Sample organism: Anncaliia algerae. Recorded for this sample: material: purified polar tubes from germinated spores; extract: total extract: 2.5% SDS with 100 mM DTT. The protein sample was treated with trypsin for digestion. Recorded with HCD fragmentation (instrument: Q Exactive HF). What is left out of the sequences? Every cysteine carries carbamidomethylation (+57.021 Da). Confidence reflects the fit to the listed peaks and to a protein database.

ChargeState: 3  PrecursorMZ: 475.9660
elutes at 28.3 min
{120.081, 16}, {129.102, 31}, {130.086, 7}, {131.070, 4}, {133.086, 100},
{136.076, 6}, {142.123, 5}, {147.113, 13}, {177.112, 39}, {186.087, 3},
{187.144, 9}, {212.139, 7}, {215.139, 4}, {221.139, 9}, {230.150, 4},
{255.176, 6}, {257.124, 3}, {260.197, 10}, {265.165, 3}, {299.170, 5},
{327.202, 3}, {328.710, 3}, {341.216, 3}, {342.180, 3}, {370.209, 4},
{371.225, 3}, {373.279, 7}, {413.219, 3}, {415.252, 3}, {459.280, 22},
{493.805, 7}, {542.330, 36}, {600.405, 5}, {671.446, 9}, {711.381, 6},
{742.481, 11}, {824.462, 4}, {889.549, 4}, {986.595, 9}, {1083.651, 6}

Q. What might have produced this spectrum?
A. LTKPPFAANILLK
Assignment confidence: very strong, 99%
Runners-up: none

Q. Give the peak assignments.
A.
imm(F) 120.081
y_1-H2O 129.102
y_1-NH3 130.086
y_1 147.113
y_3++ 187.144
b_2 215.139
internal AAN 257.124
y_2 260.197
internal ANI 299.170
internal TKP 327.202
internal NIL 341.216
internal PPF 342.180
internal AANI 370.209
y_3 373.279
internal PPFA 413.219
y_9++ 493.805
y_10++ 542.330
y_5 600.405
y_6 671.446
y_7 742.481
y_8 889.549
y_9 986.595
y_10 1083.651

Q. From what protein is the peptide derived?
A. Piwi domain-containing protein (H312_02661, A0A059EY11), residues 494 to 506; it is shared, with other genes numbering 1.

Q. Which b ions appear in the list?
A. b2.

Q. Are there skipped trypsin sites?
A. Missed cleavages: none.